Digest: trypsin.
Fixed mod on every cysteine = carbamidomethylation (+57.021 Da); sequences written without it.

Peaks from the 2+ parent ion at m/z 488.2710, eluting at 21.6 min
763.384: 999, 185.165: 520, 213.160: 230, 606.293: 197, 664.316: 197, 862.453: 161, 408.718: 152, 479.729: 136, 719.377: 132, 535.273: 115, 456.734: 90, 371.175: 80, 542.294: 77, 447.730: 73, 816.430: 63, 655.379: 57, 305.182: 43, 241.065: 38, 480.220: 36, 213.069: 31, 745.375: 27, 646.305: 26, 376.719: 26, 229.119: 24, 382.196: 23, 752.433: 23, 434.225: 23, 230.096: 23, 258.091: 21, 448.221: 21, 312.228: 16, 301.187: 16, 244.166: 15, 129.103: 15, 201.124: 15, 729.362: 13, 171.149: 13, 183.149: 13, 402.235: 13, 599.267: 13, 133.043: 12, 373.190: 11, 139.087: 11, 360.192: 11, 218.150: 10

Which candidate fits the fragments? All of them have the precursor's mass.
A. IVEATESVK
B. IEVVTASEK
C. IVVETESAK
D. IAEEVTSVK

Option: C; peptide: IVVETESAK.

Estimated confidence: 98%
Ion assignments: [(763.38, "y7"), (185.17, "a2"), (213.16, "b2"), (664.32, "y6"), (862.45, "y8"), (535.27, "y5"), (305.18, "y3"), (745.38, "y7-H2O"), (646.31, "y6-H2O"), (229.12, "internal VE"), (382.20, "y7++"), (434.23, "y4"), (312.23, "b3"), (129.10, "y1-H2O"), (201.12, "y2-NH3"), (373.19, "y7-H2O++"), (218.15, "y2")]
Further peaks fit a co-eluting peptide: CPIGM[Oxidation]TGPK, 2+, precursor 488.73. Ions: y2 244.17, b2 258.09, y3 301.19, b3 371.18, y4 402.24, y6 606.29, y7 719.38, y8 816.43